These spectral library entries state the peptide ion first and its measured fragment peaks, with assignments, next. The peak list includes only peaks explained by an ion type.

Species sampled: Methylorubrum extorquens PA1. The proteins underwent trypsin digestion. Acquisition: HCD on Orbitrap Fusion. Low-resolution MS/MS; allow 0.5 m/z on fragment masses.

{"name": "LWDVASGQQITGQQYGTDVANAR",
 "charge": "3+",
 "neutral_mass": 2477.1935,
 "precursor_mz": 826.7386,
 "mz_values": [136.3, 272.2, 415.2, 431.3, 530.4, 531.3, 585.4, 586.4, 645.5, 646.4, 746.6, 803.4, 804.4, 821.1, 966.5, 967.4, 1094.7],
 "intensity_values": [46, 38, 100, 42, 73, 26, 73, 29, 50, 25, 38, 99, 44, 41, 78, 47, 20],
 "ann": ["Y immonium", "a2", "b3", "y4", "y5", "y5 isotope", "b5", "b5 isotope", "y6", "y6 isotope", "y7", "y8", "y8 isotope", "prec-H2O+++", "y9", "y9 isotope", "y10"]}
Estimated confidence: 99%

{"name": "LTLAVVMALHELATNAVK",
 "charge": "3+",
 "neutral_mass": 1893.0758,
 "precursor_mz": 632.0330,
 "mz_values": [129.1, 187.2, 197.2, 215.1, 229.2, 431.3, 491.8, 548.5, 560.8, 649.5, 699.0, 716.5, 748.8, 784.1, 845.5, 891.2, 982.6],
 "intensity_values": [49, 50, 29, 54, 24, 36, 57, 24, 54, 76, 68, 27, 79, 100, 41, 45, 28],
 "ann": ["y1-H2O", "a2", "b2-H2O", "b2", "y2-NH3", "y4", "y9++", "y10++", "y16+++", "y12++", "y13++", "y7", "y14++", "y15++", "y8", "y17++", "y9"]}
Estimated confidence: 99%

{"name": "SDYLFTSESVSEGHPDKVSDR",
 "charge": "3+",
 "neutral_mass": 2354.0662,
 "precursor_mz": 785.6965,
 "mz_values": [136.1, 175.2, 366.0, 477.3, 479.2, 604.4, 614.0, 626.4, 663.3, 698.1, 707.0, 771.5, 779.8, 815.0, 816.5, 817.6, 865.5, 867.6, 930.1, 939.1, 986.6, 995.7, 1010.6, 1077.3, 1139.6],
 "intensity_values": [57, 17, 49, 6, 11, 9, 12, 8, 9, 9, 16, 18, 18, 37, 17, 6, 88, 14, 26, 100, 9, 28, 9, 6, 8],
 "ann": ["Y immonium", "y1", "b3", "y8++", "b4", "y5", "y11++", "b5", "y12++", "y13-H2O++", "y13++", "y14++", "prec-H2O+++", "y15++", "y7", "y7 isotope", "y16++", "b16-H2O++", "y17-H2O++", "y17++", "y18-H2O++", "y18++", "y9", "y19++", "y10"]}
Estimated confidence: 99%